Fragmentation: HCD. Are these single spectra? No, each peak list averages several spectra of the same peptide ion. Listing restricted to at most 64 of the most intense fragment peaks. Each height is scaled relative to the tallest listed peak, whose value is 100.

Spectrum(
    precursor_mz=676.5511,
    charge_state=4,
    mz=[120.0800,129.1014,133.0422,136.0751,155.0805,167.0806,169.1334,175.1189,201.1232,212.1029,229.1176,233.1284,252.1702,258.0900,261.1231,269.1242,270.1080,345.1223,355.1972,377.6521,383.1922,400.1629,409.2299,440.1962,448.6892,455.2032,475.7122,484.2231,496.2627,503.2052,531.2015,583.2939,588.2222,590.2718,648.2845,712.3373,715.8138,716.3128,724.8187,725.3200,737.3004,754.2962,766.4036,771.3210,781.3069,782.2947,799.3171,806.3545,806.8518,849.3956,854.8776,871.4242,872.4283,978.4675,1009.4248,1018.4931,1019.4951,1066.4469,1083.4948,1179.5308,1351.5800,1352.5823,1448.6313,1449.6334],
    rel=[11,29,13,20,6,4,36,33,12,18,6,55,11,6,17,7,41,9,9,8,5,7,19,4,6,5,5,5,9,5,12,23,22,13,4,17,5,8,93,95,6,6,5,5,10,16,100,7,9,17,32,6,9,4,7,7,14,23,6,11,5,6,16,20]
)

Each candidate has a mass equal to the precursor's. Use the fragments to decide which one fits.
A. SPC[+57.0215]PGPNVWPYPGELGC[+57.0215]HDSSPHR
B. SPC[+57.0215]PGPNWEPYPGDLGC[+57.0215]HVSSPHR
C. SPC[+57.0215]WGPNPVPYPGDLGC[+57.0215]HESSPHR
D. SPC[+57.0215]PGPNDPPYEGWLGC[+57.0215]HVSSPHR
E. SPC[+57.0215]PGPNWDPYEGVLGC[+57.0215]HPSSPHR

Candidate C: SPC[+57.0215]WGPNPVPYPGDLGC[+57.0215]HESSPHR. The b and y ion matches total 11 for A, 5 for B, 19 for C, 5 for D and 6 for E.

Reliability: very high
Fragment annotation: 133.0422 is immonium C(cam), 136.0751 is immonium Y, 155.0805 is int. GP, 167.0806 is b2-H2O, 175.1189 is y1, 201.1232 is int. DL-CO, 212.1029 is int. PN, 229.1176 is int. DL, 233.1284 is int. PY-CO, 258.0900 is int. PC[+57.0215], 261.1231 is int. PY, 269.1242 is int. GPN, 270.1080 is int. PGD, 345.1223 is b3, 383.1922 is int. PGDL, 409.2299 is y3, 455.2032 is int. WGPN, 496.2627 is y4, 503.2052 is a4, 531.2015 is b4, 583.2939 is y5, 588.2222 is b5, 590.2718 is y10++, 712.3373 is y6, 715.8138 is y13-H2O++, 716.3128 is y13-NH3++, 724.8187 is y13++, 725.3200 is y13++ iso1, 771.3210 is a7, 781.3069 is b7-H2O, 782.2947 is b7-NH3, 799.3171 is b7, 806.3545 is y14++, 806.8518 is y14++ iso1, 849.3956 is y7, 854.8776 is y15++, 1009.4248 is y8, 1066.4469 is y9, 1179.5308 is y10, 1351.5800 is y12, 1352.5823 is y12 iso1, 1448.6313 is y13, 1449.6334 is y13 iso1